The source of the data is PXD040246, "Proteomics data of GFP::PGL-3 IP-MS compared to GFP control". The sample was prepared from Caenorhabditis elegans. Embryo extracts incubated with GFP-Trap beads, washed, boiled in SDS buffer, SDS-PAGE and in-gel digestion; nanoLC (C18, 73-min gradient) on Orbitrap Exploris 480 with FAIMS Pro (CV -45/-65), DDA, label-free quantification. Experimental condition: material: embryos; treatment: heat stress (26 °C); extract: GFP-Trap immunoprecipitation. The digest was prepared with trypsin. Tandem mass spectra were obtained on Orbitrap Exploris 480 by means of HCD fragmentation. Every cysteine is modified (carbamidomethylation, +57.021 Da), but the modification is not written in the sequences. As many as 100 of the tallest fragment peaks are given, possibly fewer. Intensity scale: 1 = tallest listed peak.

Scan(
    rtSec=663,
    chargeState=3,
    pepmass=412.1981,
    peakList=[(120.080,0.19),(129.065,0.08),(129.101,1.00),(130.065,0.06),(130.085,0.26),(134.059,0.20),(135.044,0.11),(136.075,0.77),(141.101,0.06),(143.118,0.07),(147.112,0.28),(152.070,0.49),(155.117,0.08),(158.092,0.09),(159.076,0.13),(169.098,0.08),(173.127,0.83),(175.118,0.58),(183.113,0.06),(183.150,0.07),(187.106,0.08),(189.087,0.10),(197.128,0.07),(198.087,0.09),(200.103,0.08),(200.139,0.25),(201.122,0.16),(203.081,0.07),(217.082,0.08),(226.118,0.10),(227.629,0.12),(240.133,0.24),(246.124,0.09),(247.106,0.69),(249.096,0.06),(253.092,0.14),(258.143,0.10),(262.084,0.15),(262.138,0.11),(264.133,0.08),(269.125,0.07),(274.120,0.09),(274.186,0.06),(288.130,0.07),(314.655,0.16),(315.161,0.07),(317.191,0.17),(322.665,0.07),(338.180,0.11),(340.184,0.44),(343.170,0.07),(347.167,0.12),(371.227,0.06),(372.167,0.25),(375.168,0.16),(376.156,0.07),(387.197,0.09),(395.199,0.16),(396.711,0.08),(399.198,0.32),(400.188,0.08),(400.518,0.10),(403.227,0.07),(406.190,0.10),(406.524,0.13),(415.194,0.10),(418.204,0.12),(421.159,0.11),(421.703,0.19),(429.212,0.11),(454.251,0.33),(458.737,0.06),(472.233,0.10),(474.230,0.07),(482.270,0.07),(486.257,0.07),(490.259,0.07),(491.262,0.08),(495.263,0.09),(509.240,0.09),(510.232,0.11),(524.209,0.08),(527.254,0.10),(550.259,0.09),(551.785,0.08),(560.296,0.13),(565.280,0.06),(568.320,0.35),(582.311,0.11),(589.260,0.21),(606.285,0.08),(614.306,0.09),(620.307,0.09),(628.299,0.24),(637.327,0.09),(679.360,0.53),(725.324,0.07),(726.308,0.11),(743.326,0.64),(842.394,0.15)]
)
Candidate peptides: {"QYTVDTQHDK": "strong, 90%"}
Molecular formula: C52H79N15O20 | Matched intensity: 35% | Bond coverage: 8 of 9 | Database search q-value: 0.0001 | Measured neutral mass: 1233.572 Da | Order not fixed by the main ion series: Q1-Y2
Labelled peaks: 147.112 [y_1] | 262.138 [y_2] | 399.198 [y_3] | 200.103 [y_3(2+)] | 527.254 [y_4] | 264.133 [y_4(2+)] | 628.299 [y_5] | 314.655 [y_5(2+)] | 743.326 [y_6] | 372.167 [y_6(2+)] | 842.394 [y_7] | 421.703 [y_7(2+)] | 472.233 [y_8(2+)] | 129.101 [y_1-H2O] | 130.085 [y_1-NH3] | 509.240 [y_4-H2O] | 510.232 [y_4-NH3] | 725.324 [y_6-H2O] | 726.308 [y_6-NH3] | 274.120 [b_2-H2O] | 375.168 [b_3-H2O] | 474.230 [b_4-H2O] | 589.260 [b_5-H2O] | 406.190 [parent-H2O(3+)] | 406.524 [parent-NH3(3+)] | 136.075 [Imm-Y]